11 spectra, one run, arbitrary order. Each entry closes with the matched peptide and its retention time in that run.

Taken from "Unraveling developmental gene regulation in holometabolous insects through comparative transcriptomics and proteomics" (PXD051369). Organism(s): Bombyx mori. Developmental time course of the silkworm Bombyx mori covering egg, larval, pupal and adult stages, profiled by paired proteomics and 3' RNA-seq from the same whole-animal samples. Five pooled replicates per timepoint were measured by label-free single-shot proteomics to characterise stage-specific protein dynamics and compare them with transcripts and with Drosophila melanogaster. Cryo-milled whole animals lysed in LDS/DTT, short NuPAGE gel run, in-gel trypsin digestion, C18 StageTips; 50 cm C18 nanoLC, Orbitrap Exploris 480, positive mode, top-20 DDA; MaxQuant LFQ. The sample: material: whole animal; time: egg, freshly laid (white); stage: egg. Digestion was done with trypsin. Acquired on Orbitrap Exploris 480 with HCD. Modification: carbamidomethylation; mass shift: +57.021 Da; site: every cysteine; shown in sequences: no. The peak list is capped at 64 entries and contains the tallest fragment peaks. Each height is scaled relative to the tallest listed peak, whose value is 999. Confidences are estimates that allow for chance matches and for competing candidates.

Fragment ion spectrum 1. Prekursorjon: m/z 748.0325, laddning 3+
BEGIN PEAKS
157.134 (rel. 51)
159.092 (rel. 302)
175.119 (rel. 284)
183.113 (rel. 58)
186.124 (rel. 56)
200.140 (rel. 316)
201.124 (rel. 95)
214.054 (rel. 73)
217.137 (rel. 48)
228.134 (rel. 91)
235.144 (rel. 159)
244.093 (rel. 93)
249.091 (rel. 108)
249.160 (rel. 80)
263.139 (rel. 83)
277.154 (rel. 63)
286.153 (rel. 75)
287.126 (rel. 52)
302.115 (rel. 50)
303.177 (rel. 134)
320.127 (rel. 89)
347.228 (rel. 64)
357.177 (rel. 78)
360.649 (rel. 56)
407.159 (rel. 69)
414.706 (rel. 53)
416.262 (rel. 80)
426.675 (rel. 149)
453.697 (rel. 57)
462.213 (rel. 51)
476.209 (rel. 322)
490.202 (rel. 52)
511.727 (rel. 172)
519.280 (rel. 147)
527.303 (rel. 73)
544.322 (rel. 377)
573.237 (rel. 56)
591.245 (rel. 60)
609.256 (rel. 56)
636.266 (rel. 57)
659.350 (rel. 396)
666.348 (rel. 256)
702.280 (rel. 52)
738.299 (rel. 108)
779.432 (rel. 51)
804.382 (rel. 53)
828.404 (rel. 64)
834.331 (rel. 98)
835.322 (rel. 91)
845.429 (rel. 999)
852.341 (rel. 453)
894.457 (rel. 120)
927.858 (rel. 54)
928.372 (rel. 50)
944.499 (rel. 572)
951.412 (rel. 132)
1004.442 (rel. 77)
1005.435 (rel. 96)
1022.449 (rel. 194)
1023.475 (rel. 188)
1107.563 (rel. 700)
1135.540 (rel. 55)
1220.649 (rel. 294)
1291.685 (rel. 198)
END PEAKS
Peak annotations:
- y1, 175.119
- y2, 303.177
- y3, 416.262
- y4, 544.322
- y5, 659.350
- y6, 845.429
- y7, 944.499
- y8, 1107.563
- y9, 1220.649
- y10, 1291.685
- b2, 249.091
- b3, 320.127
- b4, 407.159
- b6, 609.256
- b7, 738.299
- b8, 852.341
- b9, 951.412
- b10, 1022.449
- b11, 1135.540
- y2-NH3, 286.153
- y6-NH3, 828.404
- y6-NH3++, 414.706
- b3-H2O, 302.115
- b5-H2O, 490.202
- b6-H2O, 591.245
- b8-H2O, 834.331
- b8-NH3, 835.322
- b10-H2O, 1004.442
- internal-YV-CO, 235.144
- internal-EN, 244.093
- internal-IY-CO, 249.160
- internal-YV, 263.139
- internal-IY, 277.154
- internal-DQL, 357.177
- immonium W, 159.092
Proposed sequence: TM[Oxidation]ASTTENVAIYVWDQLQR (confidence 99%)
Elution time: 113.1 minutes

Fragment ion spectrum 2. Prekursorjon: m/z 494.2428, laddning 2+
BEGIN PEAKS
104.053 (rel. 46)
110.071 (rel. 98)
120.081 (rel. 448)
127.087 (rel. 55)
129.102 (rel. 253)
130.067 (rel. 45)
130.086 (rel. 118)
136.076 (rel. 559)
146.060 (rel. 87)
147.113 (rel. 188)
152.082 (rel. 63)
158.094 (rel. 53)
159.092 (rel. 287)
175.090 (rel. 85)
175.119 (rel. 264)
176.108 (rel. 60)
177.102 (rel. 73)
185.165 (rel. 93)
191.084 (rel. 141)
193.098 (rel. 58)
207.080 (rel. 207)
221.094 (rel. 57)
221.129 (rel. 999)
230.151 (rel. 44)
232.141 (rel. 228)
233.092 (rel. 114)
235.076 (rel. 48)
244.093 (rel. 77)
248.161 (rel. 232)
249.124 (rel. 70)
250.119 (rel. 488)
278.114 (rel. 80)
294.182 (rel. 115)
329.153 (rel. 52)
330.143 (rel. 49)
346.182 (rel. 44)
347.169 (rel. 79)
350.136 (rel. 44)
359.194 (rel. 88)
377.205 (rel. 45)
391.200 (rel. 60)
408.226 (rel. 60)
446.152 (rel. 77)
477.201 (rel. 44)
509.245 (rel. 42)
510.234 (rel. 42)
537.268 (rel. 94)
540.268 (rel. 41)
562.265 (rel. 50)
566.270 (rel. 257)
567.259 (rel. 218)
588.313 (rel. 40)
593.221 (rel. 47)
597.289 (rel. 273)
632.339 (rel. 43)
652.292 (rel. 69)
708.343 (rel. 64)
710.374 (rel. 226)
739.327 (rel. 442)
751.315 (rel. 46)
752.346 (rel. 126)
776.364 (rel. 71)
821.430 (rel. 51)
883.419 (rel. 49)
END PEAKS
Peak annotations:
- y1, 147.113
- y2, 248.161
- y3, 377.205
- y4, 540.268
- y5, 597.289
- y6, 710.374
- b2, 278.114
- b3, 391.200
- y1-H2O, 129.102
- y1-NH3, 130.086
- y2-H2O, 230.151
- y3-H2O, 359.194
- a2, 250.119
- internal-GYE, 350.136
- immonium Y, 136.076
Proposed sequence: NYLGYETK (confidence 99%)
Looks chimeric with: M[Oxidation]SWGYNGR (2+, m/z 493.71): y1 175.119, y2 232.141, b2 235.076, y3 346.182, y4 509.245, y5 566.270, y6 752.346
Elution time: 47.3 minutes

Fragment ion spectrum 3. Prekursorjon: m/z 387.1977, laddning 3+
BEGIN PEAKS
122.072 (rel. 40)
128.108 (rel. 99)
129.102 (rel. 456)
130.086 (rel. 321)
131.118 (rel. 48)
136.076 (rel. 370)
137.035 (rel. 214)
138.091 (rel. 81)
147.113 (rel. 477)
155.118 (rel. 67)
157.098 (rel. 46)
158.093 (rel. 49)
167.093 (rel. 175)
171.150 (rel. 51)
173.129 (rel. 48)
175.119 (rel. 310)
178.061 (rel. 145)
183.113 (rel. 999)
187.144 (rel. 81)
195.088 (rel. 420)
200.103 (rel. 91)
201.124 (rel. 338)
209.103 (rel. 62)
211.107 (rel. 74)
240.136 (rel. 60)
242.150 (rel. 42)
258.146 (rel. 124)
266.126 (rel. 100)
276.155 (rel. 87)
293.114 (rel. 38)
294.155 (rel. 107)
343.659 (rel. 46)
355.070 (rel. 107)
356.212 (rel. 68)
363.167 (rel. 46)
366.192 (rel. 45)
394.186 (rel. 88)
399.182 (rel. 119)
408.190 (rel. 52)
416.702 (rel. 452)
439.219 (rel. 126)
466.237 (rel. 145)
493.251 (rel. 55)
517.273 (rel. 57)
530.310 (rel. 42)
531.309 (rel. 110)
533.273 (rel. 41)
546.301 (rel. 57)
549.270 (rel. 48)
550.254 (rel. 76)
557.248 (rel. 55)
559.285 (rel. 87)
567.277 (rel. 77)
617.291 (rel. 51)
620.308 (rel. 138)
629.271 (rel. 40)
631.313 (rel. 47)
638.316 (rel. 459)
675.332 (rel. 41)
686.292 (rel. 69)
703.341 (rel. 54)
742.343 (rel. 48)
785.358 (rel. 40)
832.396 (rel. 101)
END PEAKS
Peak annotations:
- y1, 147.113
- y2, 276.155
- y3, 439.219
- y4, 567.277
- y5, 638.316
- y7, 832.396
- y7++, 416.702
- y8++, 466.237
- y1-H2O, 129.102
- y1-NH3, 130.086
- y2-H2O, 258.146
- y4-H2O, 549.270
- y4-NH3, 550.254
- y5-H2O, 620.308
- y7-NH3++, 408.190
- b2-H2O, 211.107
- a2, 201.124
- internal-VG, 157.098
- internal-GH-CO, 167.093
- internal-GH, 195.088
- internal-AQ, 200.103
- internal-HA, 209.103
- internal-GHA, 266.126
- internal-YE, 293.114
- internal-VGH, 294.155
- internal-AQY, 363.167
- internal-GHAQ, 394.186
- immonium Y, 136.076
Proposed sequence: EVVGHAQYEK (confidence 99%)
Elution time: 25.6 minutes

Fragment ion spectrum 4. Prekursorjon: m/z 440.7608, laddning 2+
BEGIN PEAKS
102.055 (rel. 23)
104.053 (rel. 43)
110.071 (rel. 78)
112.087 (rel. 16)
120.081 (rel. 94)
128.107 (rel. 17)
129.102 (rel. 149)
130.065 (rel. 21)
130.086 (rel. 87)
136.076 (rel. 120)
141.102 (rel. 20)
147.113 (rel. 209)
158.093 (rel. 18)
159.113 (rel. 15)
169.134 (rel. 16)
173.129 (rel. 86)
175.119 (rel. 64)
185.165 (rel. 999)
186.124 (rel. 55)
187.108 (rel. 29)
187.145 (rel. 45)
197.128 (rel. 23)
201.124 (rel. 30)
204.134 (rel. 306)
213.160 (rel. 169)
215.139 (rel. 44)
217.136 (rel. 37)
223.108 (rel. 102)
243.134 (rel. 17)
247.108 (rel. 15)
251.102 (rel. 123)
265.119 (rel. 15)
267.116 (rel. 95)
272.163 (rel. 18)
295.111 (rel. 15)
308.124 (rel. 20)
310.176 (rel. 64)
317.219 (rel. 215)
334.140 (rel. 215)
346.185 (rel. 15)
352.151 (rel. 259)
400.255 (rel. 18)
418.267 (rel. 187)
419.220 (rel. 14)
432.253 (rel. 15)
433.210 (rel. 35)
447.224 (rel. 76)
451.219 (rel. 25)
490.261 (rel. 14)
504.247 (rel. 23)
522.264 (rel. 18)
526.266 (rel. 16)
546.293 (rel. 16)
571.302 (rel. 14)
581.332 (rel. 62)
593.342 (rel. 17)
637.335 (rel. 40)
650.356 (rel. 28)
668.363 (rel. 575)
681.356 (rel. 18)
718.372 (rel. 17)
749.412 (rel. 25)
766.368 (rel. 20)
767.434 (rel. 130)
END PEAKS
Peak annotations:
- y1, 147.113
- y2, 204.134
- y3, 317.219
- y4, 418.267
- y5, 581.332
- y6, 668.363
- y7, 767.434
- b2, 213.160
- y1-H2O, 129.102
- y1-NH3, 130.086
- y2-H2O, 186.124
- y2-NH3, 187.108
- y4-H2O, 400.255
- y4-NH3++, 201.124
- y6-H2O, 650.356
- b5-H2O, 546.293
- a2, 185.165
- internal-TI-CO, 187.145
- internal-TI-H2O, 197.128
- internal-TI, 215.139
- internal-SY-CO, 223.108
- internal-YT-H2O, 247.108
- internal-SY, 251.102
- internal-YT, 265.119
- internal-TIG, 272.163
- internal-SYT-H2O, 334.140
- internal-SYT, 352.151
- internal-VSYT, 451.219
- immonium Y, 136.076
Proposed sequence: LVSYTIGK (confidence 99%)
Elution time: 54.3 minutes

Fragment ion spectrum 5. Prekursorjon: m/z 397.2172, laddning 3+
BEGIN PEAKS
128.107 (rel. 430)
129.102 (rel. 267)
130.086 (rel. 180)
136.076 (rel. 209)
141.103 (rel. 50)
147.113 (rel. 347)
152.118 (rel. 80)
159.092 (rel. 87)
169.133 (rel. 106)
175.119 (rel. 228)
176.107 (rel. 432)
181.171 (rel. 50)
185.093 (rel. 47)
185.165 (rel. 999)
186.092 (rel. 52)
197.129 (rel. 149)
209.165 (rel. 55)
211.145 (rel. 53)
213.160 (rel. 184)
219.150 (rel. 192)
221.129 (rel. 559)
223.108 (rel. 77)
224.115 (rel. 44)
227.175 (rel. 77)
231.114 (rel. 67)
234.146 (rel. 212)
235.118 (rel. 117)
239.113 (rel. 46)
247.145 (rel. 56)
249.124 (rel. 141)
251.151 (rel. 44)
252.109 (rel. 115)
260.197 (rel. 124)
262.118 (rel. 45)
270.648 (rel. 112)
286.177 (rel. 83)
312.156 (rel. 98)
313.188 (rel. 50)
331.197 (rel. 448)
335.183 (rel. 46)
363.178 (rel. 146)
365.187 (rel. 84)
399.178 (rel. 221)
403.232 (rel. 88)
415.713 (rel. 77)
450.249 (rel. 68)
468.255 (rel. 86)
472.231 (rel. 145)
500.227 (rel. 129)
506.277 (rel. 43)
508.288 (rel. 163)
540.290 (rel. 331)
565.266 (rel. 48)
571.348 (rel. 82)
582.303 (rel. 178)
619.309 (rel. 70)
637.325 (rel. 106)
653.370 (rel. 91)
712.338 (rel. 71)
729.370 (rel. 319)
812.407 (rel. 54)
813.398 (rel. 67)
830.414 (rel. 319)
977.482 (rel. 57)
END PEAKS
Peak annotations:
- y1, 147.113
- y2, 234.146
- y3, 331.197
- y4, 468.255
- y5, 582.303
- y6, 729.370
- y6++, 365.187
- y7, 830.414
- y7++, 415.713
- y8, 977.482
- b2, 213.160
- y1-H2O, 129.102
- y1-NH3, 130.086
- y3-H2O, 313.188
- y4-H2O, 450.249
- y5-NH3, 565.266
- y6-NH3, 712.338
- y7-H2O, 812.407
- y7-NH3, 813.398
- a2, 185.165
- internal-FNH, 399.178
- internal-TFNH, 500.227
Proposed sequence: LVFTFNHPSK (confidence 99%)
Elution time: 67.9 minutes

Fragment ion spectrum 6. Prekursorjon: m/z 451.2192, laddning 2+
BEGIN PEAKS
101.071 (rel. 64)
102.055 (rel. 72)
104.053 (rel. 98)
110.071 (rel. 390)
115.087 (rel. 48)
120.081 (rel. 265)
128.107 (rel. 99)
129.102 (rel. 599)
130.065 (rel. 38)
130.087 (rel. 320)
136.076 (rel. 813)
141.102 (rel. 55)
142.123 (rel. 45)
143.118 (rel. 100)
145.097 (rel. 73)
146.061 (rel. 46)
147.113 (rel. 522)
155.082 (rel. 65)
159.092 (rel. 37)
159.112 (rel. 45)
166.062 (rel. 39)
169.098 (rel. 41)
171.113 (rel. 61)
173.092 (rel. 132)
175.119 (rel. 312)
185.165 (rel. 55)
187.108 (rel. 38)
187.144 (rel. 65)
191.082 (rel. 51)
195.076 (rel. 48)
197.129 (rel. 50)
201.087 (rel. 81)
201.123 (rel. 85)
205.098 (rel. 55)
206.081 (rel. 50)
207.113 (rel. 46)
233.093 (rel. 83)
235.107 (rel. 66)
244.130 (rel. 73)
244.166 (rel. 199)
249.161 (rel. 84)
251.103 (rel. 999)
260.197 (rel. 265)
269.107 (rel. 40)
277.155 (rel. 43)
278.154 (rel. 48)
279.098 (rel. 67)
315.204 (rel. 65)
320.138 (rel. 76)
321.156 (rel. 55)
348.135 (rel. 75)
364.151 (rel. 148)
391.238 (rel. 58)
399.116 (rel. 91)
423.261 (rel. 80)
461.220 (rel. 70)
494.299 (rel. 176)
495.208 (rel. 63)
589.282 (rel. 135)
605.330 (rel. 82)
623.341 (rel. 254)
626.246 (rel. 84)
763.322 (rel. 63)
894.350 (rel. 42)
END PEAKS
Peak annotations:
- y1, 147.113
- y2, 260.197
- y3, 423.261
- y4, 494.299
- y5, 623.341
- b2, 279.098
- y1-H2O, 129.102
- y1-NH3, 130.087
- y5-H2O, 605.330
- a2, 251.103
- internal-EA-CO, 173.092
- internal-EA, 201.087
- internal-AY-CO, 207.113
- internal-AY, 235.107
- internal-YL-CO, 249.161
- internal-YL, 277.155
- internal-YEA, 364.151
- immonium E, 102.055
- immonium Y, 136.076
Proposed sequence: DYEAYLK (confidence 98%)
Elution time: 61.6 minutes

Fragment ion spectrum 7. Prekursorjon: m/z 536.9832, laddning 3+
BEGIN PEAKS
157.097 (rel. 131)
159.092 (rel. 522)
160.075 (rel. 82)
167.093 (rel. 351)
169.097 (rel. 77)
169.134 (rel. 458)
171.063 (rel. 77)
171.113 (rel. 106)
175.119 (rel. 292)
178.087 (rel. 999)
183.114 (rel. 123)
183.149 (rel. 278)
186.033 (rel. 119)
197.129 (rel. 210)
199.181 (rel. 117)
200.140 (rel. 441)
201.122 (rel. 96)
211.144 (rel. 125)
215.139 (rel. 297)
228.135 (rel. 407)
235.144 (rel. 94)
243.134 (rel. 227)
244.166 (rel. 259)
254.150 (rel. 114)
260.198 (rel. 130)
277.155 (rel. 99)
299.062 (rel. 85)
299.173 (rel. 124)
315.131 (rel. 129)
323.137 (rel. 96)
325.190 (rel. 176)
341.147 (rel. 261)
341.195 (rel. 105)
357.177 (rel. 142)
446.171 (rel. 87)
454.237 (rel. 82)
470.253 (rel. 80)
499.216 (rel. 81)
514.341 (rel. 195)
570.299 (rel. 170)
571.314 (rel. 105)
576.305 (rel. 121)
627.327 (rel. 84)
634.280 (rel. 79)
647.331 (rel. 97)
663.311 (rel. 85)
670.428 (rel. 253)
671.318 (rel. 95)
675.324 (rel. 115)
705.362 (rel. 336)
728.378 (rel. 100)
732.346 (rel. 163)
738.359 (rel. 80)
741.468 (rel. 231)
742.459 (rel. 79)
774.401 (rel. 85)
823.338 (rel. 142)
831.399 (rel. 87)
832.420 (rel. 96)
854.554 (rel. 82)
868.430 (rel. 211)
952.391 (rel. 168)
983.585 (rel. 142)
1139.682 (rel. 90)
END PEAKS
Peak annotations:
- y2, 244.166
- y5, 514.341
- y7, 670.428
- y8, 741.468
- y9, 854.554
- y10, 983.585
- y12, 1139.682
- b2, 243.134
- b3, 357.177
- b4, 470.253
- b7-NH3, 738.359
- a2, 215.139
Proposed sequence: IENLGVEIAGVAAKPK (confidence 99%)
Elution time: 80.5 minutes

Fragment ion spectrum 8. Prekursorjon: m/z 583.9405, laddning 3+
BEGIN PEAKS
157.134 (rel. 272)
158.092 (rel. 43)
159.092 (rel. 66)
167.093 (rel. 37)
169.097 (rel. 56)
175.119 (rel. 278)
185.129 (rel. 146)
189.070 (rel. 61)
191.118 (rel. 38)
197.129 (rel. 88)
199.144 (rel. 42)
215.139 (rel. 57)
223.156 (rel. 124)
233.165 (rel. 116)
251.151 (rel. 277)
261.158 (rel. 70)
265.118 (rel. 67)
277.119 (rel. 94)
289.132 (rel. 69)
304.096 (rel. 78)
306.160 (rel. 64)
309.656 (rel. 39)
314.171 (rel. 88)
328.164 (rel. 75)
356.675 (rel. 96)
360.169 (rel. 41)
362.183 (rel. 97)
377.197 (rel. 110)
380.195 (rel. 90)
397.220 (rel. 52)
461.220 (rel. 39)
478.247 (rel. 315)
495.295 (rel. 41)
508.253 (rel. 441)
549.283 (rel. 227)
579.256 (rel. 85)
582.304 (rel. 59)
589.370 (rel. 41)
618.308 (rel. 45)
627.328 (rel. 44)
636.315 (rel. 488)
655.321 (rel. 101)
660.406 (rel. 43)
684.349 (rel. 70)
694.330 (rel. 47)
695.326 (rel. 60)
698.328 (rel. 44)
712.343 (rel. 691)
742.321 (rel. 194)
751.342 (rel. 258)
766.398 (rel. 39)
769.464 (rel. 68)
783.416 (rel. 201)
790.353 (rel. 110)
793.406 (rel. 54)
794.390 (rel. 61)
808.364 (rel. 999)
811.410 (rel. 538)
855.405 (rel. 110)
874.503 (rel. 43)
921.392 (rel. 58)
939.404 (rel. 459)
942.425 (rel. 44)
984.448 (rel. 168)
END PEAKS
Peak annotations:
- y1, 175.119
- y2, 306.160
- y3, 377.197
- y4, 478.247
- y5, 549.283
- y6, 636.315
- y7, 751.342
- y8, 808.364
- y9, 939.404
- b2, 251.151
- b3, 380.195
- b4, 508.253
- b5, 655.321
- b5++, 328.164
- b6, 712.343
- b6++, 356.675
- b7, 811.410
- y1-NH3, 158.092
- y2-NH3, 289.132
- y3-NH3, 360.169
- y4-NH3, 461.220
- y6-H2O, 618.308
- y6-H2O++, 309.656
- y8-H2O, 790.353
- y9-H2O, 921.392
- b3-H2O, 362.183
- b6-H2O, 694.330
- b7-H2O, 793.406
- b7-NH3, 794.390
- a2, 223.156
- a5, 627.328
- a6, 684.349
- a7, 783.416
- internal-MG, 189.070
- internal-MGD, 304.096
Proposed sequence: HLEQFGVMGDSATAMR (confidence 99%)
Looks chimeric with: AIEIYTDMGR (2+, m/z 584.79): b2 185.129, b3 314.171, y5 579.256, y6 742.321, y7 855.405, y8 984.448
Elution time: 72.4 minutes

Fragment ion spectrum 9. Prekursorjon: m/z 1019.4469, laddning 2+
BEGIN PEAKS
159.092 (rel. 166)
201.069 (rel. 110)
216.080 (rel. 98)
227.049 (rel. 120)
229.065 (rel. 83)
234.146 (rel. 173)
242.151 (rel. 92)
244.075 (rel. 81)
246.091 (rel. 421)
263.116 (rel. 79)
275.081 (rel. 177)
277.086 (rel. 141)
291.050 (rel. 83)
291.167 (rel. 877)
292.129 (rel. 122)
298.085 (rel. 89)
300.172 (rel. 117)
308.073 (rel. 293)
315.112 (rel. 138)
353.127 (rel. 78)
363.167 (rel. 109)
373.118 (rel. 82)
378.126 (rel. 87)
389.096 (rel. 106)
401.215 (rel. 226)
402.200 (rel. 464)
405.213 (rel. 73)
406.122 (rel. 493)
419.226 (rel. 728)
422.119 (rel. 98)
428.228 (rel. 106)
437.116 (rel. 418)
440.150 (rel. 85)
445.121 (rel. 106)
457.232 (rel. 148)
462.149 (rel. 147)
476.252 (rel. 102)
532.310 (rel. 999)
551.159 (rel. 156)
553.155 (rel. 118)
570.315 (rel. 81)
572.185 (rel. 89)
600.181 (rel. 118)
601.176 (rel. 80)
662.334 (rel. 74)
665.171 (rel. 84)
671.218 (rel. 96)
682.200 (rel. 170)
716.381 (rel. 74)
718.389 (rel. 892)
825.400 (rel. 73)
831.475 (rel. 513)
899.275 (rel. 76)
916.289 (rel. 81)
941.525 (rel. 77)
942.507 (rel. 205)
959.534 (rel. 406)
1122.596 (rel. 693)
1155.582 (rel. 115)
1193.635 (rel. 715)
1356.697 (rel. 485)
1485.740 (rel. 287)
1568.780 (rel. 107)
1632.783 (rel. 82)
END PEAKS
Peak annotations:
- y2, 234.146
- y3, 291.167
- y4, 419.226
- y5, 532.310
- y6, 718.389
- y7, 831.475
- y8, 959.534
- y9, 1122.596
- y10, 1193.635
- y11, 1356.697
- y12, 1485.740
- y13, 1632.783
- b2, 246.091
- b3, 406.122
- b4, 553.155
- b5, 682.200
- y4-H2O, 401.215
- y4-NH3, 402.200
- y8-H2O, 941.525
- y8-NH3, 942.507
- y13-CH4SO, 1568.780
- b2-NH3, 229.065
- b3-NH3, 389.096
- b5-NH3, 665.171
- b7-NH3, 899.275
- a3, 378.126
- internal-QL, 242.151
- internal-NC, 275.081
- internal-M[Oxidation]E, 277.086
- internal-YQ, 292.129
- internal-LW, 300.172
- internal-CM[Oxidation], 308.073
- internal-AYQ, 363.167
- internal-YQL, 405.213
- internal-NCM[Oxidation], 422.119
- internal-QLW, 428.228
- internal-CM[Oxidation]E, 437.116
- internal-M[Oxidation]EY, 440.150
- internal-AYQL, 476.252
- internal-NCM[Oxidation]E, 551.159
- internal-CM[Oxidation]EY, 600.181
- immonium W, 159.092
Proposed sequence: MNCM[Oxidation]EYAYQLWLQGSK (confidence 99%)
Elution time: 98.9 minutes

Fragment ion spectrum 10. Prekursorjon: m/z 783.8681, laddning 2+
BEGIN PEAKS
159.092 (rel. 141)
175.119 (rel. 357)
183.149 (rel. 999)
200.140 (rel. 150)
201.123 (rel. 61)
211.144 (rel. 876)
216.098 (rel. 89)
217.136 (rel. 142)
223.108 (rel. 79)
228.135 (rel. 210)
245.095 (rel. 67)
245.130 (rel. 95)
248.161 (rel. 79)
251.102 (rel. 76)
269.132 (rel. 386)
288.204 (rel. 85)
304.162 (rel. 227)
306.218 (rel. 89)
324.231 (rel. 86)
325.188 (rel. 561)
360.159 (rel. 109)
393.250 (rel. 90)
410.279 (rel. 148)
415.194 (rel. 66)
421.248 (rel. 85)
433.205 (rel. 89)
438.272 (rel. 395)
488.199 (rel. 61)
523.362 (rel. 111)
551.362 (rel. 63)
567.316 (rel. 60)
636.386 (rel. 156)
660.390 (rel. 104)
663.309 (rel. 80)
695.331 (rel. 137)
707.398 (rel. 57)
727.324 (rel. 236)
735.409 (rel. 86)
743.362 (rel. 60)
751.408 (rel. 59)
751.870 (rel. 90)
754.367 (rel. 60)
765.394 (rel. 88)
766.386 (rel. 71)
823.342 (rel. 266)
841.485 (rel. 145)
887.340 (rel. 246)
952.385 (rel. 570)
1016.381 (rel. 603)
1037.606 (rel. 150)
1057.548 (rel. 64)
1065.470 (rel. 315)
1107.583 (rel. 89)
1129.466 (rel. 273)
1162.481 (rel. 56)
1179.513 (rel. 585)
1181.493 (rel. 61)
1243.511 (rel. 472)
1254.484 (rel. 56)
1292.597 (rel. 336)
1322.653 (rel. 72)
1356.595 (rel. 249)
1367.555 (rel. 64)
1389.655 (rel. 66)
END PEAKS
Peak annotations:
- y1, 175.119
- y2, 304.162
- y3, 433.205
- y6, 887.340
- y7, 1016.381
- y8, 1129.466
- y9, 1243.511
- y10, 1356.595
- y11++, 727.324
- b2, 211.144
- b3, 324.231
- b4, 438.272
- y3-H2O, 415.194
- y5-CH4SO, 663.309
- y6-CH4SO, 823.342
- y7-CH4SO, 952.385
- y8-CH4SO, 1065.470
- y9-CH4SO, 1179.513
- y10-CH4SO, 1292.597
- y11-CH4SO, 1389.655
- y11-CH4SO++, 695.331
- b3-H2O, 306.218
- b4-NH3, 421.248
- a2, 183.149
- a4, 410.279
- parent-CH4SO++, 751.870
- internal-LN-CO, 200.140
- internal-LN, 228.135
- internal-PLN, 325.188
- internal-PLNIE, 567.316
Proposed sequence: LPLNIECFM[Oxidation]EER (confidence 99%)
Elution time: 94.2 minutes

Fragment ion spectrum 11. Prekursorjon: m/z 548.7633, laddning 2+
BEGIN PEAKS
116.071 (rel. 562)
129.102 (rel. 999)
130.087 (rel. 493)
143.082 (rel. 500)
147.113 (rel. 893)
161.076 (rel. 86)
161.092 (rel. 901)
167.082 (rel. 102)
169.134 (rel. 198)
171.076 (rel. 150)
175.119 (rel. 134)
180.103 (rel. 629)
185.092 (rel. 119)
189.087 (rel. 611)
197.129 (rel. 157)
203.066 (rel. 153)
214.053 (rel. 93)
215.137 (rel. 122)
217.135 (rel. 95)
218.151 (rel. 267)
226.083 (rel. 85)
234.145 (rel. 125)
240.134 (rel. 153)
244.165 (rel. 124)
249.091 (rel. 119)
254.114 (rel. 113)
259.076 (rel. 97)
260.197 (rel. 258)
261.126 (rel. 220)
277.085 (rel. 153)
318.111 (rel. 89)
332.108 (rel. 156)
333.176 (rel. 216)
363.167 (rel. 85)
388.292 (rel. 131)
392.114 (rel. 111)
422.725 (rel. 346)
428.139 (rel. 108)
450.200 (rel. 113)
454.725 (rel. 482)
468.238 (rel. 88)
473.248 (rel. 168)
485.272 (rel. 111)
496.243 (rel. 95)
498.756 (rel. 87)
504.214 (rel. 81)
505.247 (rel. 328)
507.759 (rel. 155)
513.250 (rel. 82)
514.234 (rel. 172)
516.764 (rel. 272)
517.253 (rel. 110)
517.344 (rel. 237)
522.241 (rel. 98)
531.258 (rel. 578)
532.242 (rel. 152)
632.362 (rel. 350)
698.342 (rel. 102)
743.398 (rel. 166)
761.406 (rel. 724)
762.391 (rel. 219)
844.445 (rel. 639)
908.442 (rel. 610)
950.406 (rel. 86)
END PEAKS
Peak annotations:
- y1, 147.113
- y2, 260.197
- y3, 388.292
- y5, 632.362
- y6, 761.406
- y7, 908.442
- y7++, 454.725
- y8++, 505.247
- b2, 189.087
- b8, 950.406
- y1-H2O, 129.102
- y1-NH3, 130.087
- y6-H2O, 743.398
- y7-CH4SO, 844.445
- y7-CH4SO++, 422.725
- y8-CH4SO++, 473.248
- y8-H2O++, 496.243
- b2-H2O, 171.076
- b3-H2O, 318.111
- a2, 161.092
- parent-CH4SO++, 516.764
- internal-TM[Oxidation], 249.091
- internal-M[Oxidation]E-H2O, 259.076
- internal-M[Oxidation]E, 277.085
- internal-M[Oxidation]ED, 392.114
Proposed sequence: STM[Oxidation]EDEKLK (confidence 99%)
Elution time: 18.9 minutes